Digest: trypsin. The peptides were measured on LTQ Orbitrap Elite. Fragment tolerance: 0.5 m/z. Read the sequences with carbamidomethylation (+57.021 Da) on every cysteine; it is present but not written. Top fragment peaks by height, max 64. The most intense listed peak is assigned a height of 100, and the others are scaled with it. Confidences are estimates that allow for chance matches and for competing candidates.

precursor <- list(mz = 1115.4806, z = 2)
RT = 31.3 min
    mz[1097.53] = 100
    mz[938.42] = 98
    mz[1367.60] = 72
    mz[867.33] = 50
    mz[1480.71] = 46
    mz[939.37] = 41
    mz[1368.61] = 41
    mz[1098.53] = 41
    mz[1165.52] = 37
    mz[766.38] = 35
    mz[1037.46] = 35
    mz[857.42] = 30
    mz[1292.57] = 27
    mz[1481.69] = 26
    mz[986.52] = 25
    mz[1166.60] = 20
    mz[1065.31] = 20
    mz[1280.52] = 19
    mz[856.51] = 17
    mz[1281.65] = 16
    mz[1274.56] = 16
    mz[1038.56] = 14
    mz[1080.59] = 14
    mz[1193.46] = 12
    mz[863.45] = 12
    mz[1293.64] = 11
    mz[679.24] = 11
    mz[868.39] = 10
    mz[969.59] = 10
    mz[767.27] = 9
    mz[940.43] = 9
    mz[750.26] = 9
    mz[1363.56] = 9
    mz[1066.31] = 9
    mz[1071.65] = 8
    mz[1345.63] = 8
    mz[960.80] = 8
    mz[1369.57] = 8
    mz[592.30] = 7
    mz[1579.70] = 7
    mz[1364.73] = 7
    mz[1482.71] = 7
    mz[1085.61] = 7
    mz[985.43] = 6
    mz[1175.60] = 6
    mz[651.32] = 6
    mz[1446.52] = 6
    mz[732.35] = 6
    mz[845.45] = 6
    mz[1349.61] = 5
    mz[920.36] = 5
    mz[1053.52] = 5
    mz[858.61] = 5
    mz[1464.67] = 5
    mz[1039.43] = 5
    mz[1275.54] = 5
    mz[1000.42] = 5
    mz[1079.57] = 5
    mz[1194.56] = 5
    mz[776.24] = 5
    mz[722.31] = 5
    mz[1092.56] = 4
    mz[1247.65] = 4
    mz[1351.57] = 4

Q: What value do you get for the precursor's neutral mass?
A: 2228.947 Da; that is (m/z − 1.00728) times 2.

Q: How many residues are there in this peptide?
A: Peptide length = 21 residues.

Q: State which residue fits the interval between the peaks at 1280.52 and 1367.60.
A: The residue mass of serine (S) is 87.03, which matches the gap of 87.08.

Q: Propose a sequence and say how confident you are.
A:
* YEGGEDVLSDGAVATSSCEQR, 99%

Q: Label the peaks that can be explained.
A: 592.30 -> y_4, 651.32 -> b_6, 679.24 -> y_5, 722.31 -> a_7, 732.35 -> b_7-H2O, 750.26 -> b_7, 766.38 -> y_6, 767.27 -> y_6 M+1, 845.45 -> b_8-H2O, 863.45 -> b_8, 867.33 -> y_7, 868.39 -> y_7 M+1, 920.36 -> y_8-H2O, 938.42 -> y_8, 939.37 -> y_8 M+1, 969.59 -> y_19 2+, 1037.46 -> y_9, 1038.56 -> y_9 M+1, 1065.31 -> b_10, 1066.31 -> b_10 M+1, 1165.52 -> y_11, 1166.60 -> y_11 M+1, 1175.60 -> b_12-H2O, 1193.46 -> b_12, 1194.56 -> b_12 M+1, 1274.56 -> b_13-H2O, 1275.54 -> b_13-H2O M+1, 1280.52 -> y_12, 1281.65 -> y_12 M+1, 1292.57 -> b_13, 1293.64 -> b_13 M+1, 1345.63 -> b_14-H2O, 1349.61 -> y_13-H2O, 1363.56 -> b_14, 1364.73 -> b_14 M+1, 1367.60 -> y_13, 1368.61 -> y_13 M+1, 1464.67 -> b_15, 1480.71 -> y_14, 1481.69 -> y_14 M+1, 1579.70 -> y_15

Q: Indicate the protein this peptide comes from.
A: Uncharacterized protein (Tb05.1P6.750, Q57ZP8), residues 498 to 518.

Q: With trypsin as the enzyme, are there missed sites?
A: No site was missed.

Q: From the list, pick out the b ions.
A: b6, b7, b8, b10, b12, b13, b14 and b15.